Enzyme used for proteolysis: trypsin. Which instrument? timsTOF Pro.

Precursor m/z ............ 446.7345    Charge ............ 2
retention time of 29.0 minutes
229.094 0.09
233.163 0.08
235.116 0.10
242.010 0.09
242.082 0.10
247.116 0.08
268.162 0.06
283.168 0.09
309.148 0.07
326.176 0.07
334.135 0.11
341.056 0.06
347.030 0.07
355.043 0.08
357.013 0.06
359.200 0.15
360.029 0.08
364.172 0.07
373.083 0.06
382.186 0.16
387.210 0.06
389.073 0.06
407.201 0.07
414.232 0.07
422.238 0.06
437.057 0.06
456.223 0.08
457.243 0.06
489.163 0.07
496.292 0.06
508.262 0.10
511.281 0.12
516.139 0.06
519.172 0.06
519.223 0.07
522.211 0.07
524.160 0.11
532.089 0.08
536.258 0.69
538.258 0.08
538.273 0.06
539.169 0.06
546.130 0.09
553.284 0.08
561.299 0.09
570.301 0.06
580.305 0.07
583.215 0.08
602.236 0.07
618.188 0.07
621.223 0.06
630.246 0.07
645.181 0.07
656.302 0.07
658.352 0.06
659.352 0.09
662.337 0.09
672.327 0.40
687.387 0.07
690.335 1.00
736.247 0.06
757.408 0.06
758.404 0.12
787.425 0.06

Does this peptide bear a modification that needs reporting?
No reportable modification.

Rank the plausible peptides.
HPFPGPGLA
Conf.: confident, 98%

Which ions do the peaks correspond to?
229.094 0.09 ?
233.163 0.08 ?
235.116 0.10 b_2
242.010 0.09 ?
242.082 0.10 ?
247.116 0.08 ?
268.162 0.06 internal PGL
283.168 0.09 ?
309.148 0.07 ?
326.176 0.07 ?
334.135 0.11 ?
341.056 0.06 ?
347.030 0.07 ?
355.043 0.08 ?
357.013 0.06 ?
359.200 0.15 ?
360.029 0.08 ?
364.172 0.07 b_3-H2O
373.083 0.06 ?
382.186 0.16 b_3
387.210 0.06 ?
389.073 0.06 ?
407.201 0.07 ?
414.232 0.07 y_5
422.238 0.06 internal PGPGL
437.057 0.06 ?
456.223 0.08 ?
457.243 0.06 ?
489.163 0.07 ?
496.292 0.06 ?
508.262 0.10 a_5
511.281 0.12 y_6
516.139 0.06 ?
519.172 0.06 ?
519.223 0.07 ?
522.211 0.07 ?
524.160 0.11 ?
532.089 0.08 ?
536.258 0.69 b_5
538.258 0.08 ?
538.273 0.06 ?
539.169 0.06 ?
546.130 0.09 ?
553.284 0.08 ?
561.299 0.09 ?
570.301 0.06 ?
580.305 0.07 ?
583.215 0.08 ?
602.236 0.07 ?
618.188 0.07 ?
621.223 0.06 ?
630.246 0.07 ?
645.181 0.07 ?
656.302 0.07 ?
658.352 0.06 y_7
659.352 0.09 ?
662.337 0.09 a_7
672.327 0.40 b_7-H2O
687.387 0.07 ?
690.335 1.00 b_7
736.247 0.06 ?
757.408 0.06 ?
758.404 0.12 ?
787.425 0.06 ?

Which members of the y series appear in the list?
y5, y6 and y7.

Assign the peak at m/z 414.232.
m/z 414.232 is due to y_5, that is, the last 5 residues (GPGLA), charge 1+.

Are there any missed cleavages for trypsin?
No site was missed.

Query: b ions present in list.
b2, b3, b5 and b7.